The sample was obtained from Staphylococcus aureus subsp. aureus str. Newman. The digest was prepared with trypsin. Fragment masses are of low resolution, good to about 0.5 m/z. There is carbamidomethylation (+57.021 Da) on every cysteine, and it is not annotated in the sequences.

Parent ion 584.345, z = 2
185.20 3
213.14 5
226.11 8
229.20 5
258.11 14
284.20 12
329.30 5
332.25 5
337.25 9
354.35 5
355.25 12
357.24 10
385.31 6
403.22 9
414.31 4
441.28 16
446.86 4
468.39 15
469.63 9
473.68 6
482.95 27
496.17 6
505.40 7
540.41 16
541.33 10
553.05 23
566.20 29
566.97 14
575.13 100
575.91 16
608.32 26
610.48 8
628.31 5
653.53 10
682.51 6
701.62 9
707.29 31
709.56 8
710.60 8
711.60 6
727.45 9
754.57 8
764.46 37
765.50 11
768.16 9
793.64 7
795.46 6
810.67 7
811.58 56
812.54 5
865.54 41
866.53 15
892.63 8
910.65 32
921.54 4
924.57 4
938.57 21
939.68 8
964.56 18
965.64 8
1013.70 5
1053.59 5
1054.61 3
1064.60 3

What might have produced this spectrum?
1. TGVVGTIVSAQK[Label:13C(6)15N(2)]: very high

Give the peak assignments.
258.11 is b3+; 329.30 is a4+; 337.25 is y3-NH3+; 354.35 is y3+; 357.24 is b4+; 414.31 is b5+; 441.28 is y4+; 446.86 is y9-H2O++; 505.40 is y10++; 540.41 is y5+; 575.13 is p-H2O++; 610.48 is b7-H2O+; 628.31 is b7+; 653.53 is y6+; 709.56 is b8-H2O+; 727.45 is b8+; 754.57 is y7+; 793.64 is y8-H2O+; 811.58 is y8+; 812.54 is y8+ M+1; 892.63 is y9-H2O+; 910.65 is y9+; 1013.70 is b11+

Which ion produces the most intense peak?
m/z 575.13 is labelled p-H2O++, which refers to the whole peptide after loss of water.

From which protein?
Uncharacterized protein (NWMN_2035, A0A0H3KE56), residues 205 to 216.

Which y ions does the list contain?
y3, y4, y5, y6, y7, y8, y9 and y10.

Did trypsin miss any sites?
There are none.